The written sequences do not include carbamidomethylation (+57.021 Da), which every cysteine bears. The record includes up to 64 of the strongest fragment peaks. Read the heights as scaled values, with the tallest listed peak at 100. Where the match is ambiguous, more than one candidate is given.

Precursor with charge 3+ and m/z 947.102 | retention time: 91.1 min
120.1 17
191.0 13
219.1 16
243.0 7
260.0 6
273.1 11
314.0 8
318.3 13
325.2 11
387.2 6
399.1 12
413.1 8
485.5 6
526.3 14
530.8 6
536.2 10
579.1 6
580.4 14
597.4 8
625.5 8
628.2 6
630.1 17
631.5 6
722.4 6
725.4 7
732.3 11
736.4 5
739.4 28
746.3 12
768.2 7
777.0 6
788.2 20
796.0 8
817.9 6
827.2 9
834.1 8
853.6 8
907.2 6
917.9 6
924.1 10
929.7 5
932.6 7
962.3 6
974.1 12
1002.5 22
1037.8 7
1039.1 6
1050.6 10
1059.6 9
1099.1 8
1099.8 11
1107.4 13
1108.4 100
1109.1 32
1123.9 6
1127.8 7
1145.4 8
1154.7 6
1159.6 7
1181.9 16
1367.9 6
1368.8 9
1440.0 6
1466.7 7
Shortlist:
1. FAVCFPNGCFAEAGGVSN(deam)ELMTGFKK, 35%
2. FAVCFPN(deam)GCFAEAGGVSNELMTGFKK, 15%
Too few site-determining ions to place the modification firmly.
Precursor neutral mass: 2838.284 Da
Fragment assignments (first sequence): [(120.1, "imm. F"), (191.0, "a2+"), (219.1, "b2+"), (318.3, "b3+"), (413.1, "y7++"), (580.4, "y5+"), (597.4, "a5+"), (625.5, "b5+"), (722.4, "b6+"), (736.4, "b13++"), (739.4, "y21+++"), (788.2, "y22+++"), (834.1, "b16-H2O++"), (974.1, "y18++"), (1002.5, "y19++"), (1050.6, "y9-H2O+ or y20-H2O++"), (1059.6, "y20++"), (1099.1, "y21-H2O++"), (1108.4, "y21++"), (1181.9, "y22++"), (1368.8, "y13+")]

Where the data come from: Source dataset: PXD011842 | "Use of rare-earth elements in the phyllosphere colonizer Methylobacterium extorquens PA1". Sample source (organism): Methylorubrum extorquens PA1. The study examines how rare-earth elements such as La3+ regulate methanol dehydrogenases and other proteins in the phyllosphere bacterium Methylobacterium extorquens PA1. Proteomes of bacteria recovered from Arabidopsis thaliana leaves (in planta) were compared with those of bacteria grown on plates, and La3+-regulated proteins were identified in defined media. The sample: strain: PA1; material: bacterial cells. Peptides were produced with trypsin as the protease. Spectra were recorded on Orbitrap Fusion using HCD fragmentation. Fragment tolerance: 0.5 m/z.